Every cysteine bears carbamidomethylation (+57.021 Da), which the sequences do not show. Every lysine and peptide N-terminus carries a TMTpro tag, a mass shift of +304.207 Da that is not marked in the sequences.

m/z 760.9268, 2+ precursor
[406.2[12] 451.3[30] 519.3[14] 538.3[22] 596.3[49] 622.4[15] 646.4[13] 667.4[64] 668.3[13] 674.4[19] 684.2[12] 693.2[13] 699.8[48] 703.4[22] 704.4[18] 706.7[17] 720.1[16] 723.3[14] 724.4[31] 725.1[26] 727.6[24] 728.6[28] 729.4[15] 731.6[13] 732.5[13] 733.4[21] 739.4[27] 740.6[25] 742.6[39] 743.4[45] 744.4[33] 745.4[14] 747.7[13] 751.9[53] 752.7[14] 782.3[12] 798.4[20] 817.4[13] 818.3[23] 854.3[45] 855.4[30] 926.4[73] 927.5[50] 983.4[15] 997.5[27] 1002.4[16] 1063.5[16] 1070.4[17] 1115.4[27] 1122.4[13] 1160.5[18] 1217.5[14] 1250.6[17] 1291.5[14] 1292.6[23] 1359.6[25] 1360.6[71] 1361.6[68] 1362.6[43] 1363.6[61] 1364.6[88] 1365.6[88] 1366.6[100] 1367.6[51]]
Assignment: TLGYDESK
Match confidence: firm, 99%
Next best: none found
Modifications: only the fixed ones
Monoisotopic mass: 1519.8379 Da
Bonds covered: 6 of 7
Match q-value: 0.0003
Taxon: Homo sapiens
Observed mass: 1519.839 Da
Peak labels: {"b1": 406.2, "y1": 451.3, "b2": 519.3, "y2": 538.3, "y3": 667.4, "y3 iso1": 668.3, "b4": 739.4, "p-H2O²⁺": 751.9, "y4": 782.3, "b5": 854.3, "b5 iso1": 855.4, "b6": 983.4, "y6": 1002.4, "b7": 1070.4, "y7": 1115.4}

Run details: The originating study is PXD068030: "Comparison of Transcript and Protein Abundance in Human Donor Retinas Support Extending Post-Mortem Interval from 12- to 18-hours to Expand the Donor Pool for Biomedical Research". The analysed material came from Homo sapiens. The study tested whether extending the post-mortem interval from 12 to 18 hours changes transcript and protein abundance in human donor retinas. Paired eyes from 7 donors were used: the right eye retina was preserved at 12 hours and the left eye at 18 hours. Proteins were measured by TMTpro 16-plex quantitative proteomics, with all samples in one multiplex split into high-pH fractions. The sample: material: retina (macular punch inferior to fovea); mixed in multiplex: post-mortem interval 12 h and 18 h, 7 donors; fraction: high pH fraction 23% acetonitrile. Peptides were generated by digestion with trypsin. For these measurements the instrument was Orbitrap Eclipse and fragmentation was done by CID. MS2 resolution: low (0.5 m/z tolerance).